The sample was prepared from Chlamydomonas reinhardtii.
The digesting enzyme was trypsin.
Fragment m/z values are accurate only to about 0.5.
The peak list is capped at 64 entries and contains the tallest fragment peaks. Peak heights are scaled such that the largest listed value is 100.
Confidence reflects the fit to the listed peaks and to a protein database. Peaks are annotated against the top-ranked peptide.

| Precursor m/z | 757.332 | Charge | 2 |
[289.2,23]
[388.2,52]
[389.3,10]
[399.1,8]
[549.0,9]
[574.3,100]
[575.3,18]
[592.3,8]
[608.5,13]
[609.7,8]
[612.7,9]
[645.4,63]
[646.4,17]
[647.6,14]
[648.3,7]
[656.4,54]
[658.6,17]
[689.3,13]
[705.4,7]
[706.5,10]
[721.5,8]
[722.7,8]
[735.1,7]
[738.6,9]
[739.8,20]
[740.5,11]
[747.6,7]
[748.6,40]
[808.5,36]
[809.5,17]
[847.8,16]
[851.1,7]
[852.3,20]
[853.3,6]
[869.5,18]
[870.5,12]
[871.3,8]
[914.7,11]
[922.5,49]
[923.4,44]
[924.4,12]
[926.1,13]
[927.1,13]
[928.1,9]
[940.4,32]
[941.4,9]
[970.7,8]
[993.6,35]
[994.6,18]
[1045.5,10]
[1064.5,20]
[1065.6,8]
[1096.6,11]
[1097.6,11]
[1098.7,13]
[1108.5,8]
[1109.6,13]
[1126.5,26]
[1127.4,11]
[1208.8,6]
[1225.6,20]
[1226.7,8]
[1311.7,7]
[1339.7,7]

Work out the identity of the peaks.
289.2: y2 +NR
388.2: y3 +V
574.3: y4 +W
645.4: y5 +A
808.5: y6 +Y
922.5: y7 +N
993.6: y8 +A
1064.5: y9 +A
1311.7: y11 +SC[+57.0215]
656.4: y11++
592.3: b6
869.5: b8 +NY
940.4: b9 +A
1126.5: b10 +W
1225.6: b11 +V
1339.7: b12 +N
689.3: b7-NH3
852.3: b8-NH3
1108.5: b10-H2O
748.6: parent-H2O++
389.3: y3 13C
575.3: y4 13C
646.4: y5 13C
809.5: y6 13C
853.3: b8-NH3 13C
870.5: b8 13C
941.4: b9 13C
994.6: y8 13C
1065.6: y9 13C
1127.4: b10 13C
1226.7: b11 13C

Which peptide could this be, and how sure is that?
AMSC[+57.0215]AANYAWVNR
Estimated confidence: 99%